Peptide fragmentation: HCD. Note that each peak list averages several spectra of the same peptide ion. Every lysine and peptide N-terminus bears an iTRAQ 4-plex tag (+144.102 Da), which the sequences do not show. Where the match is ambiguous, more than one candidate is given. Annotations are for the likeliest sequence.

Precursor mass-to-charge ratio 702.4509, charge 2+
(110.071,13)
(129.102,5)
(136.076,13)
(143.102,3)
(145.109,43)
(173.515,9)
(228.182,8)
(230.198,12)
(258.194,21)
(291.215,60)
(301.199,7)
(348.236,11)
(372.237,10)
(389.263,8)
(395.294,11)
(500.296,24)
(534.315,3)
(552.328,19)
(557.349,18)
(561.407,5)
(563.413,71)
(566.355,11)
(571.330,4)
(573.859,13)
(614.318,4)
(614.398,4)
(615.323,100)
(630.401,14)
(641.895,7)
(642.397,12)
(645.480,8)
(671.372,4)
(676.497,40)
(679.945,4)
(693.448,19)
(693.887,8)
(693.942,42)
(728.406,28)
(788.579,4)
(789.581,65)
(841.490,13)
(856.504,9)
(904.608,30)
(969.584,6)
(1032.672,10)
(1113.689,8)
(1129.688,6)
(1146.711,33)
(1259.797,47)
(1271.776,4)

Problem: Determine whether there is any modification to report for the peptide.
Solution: Modifications to report: none.

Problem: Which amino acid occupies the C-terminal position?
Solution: Lysine, written K.

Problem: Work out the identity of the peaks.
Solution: 291.215 y1, 563.413 y2, 676.497 y3, 789.581 y4, 395.294 y4++, 904.608 y5, 1032.672 y6, 1146.711 y7, 573.859 y7++, 258.194 b1, 372.237 b2, 500.296 b3, 615.323 b4, 728.406 b5, 841.490 b6, 1113.689 b7, 557.349 b7++, 1129.688 y7-NH3, 230.198 a1, 693.448 prec-H2O++, 693.942 prec-NH3++, 614.398 int. DLLK, 145.109 intact tag

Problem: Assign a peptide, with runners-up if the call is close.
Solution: LNQDLLKK (0.99)

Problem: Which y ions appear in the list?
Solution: y1, y2, y3, y4, y5, y6 and y7.

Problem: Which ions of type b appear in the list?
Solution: b1, b2, b3, b4, b5, b6 and b7.

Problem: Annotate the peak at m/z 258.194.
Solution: m/z 258.194 corresponds to b1, i.e. the first residue (L), charge 1+.